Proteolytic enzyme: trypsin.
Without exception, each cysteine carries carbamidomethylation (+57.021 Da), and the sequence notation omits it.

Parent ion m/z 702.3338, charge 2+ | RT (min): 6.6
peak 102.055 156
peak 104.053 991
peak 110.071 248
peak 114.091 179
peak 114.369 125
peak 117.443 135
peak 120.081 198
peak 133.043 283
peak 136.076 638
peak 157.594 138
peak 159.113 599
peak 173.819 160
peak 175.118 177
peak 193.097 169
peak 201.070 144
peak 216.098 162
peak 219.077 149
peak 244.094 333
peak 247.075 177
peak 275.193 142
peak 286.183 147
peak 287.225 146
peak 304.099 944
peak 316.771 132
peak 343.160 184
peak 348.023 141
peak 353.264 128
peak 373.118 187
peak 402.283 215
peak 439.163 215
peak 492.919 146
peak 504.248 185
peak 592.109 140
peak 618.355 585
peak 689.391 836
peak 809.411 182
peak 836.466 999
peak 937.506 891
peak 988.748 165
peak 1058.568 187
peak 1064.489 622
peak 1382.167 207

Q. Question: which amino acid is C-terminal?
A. Lysine, symbol K.

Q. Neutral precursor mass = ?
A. By the relation M = (m/z − 1.00728) × 2, M is 1402.653 Da.

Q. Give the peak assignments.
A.
102.055,E immonium
104.053,M immonium
120.081,F immonium
136.076,Y immonium
219.077,a2
247.075,b2
286.183,y2-NH3
304.099,b3
402.283,y3
618.355,y5
689.391,y6
836.466,y7
937.506,y8

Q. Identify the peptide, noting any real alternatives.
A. MDGYTFASEVRK
Probability correct: 0.99

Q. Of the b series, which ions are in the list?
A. b2 and b3.

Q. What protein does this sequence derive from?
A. Sensor histidine kinase CheAY (cheAY, O25153, Helicobacter pylori), residues 735 to 746.

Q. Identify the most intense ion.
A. The peak at m/z 836.466 is assigned to y7, which represents the last 7 residues (FASEVRK), charge 1+.

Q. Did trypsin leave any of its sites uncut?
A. 1, namely after R11.